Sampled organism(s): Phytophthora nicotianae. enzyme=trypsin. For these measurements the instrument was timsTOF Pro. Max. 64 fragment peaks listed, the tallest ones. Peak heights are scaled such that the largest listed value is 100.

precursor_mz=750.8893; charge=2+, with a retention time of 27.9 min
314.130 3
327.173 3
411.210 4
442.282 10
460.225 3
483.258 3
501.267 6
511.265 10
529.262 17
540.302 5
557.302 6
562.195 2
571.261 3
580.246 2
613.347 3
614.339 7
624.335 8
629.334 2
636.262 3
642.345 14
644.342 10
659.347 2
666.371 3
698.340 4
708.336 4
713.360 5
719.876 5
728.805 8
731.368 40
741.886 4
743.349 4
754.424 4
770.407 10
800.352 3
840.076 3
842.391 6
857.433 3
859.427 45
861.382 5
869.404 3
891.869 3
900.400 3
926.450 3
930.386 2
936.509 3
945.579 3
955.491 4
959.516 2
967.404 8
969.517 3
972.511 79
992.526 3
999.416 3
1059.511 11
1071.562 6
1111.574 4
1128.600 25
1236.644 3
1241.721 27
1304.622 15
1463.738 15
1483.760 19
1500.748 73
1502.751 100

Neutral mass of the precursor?
Neutral mass: 1499.764 Da; formula: (m/z − 1.00728) × 2.

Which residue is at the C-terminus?
The residue is arginine (R).

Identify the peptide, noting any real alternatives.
{"DGSLGVLQSSDPVAR": "very high"}

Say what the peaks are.
442.28 (y4) | 501.27 (a6) | 529.26 (b6) | 557.30 (y5) | 624.34 (b7-H2O) | 642.35 (b7) | 644.34 (y6) | 713.36 (y7-H2O) | 731.37 (y7) | 741.89 (precursor-H2O++) | 770.41 (b8) | 842.39 (y8-NH3) | 857.43 (b9) | 859.43 (y8) | 926.45 (b10-H2O) | 955.49 (y9-NH3) | 972.51 (y9) | 1059.51 (b11) | 1071.56 (y10) | 1111.57 (y11-NH3) | 1128.60 (y11)

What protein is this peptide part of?
Importin subunit beta-1 (AM587_10016587, A0A0W8CVL5), residues 93 to 107 (other genes whose proteins hold it: 1).

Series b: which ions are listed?
b6, b7, b8, b9 and b11.

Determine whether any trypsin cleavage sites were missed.
Missed cleavages: none.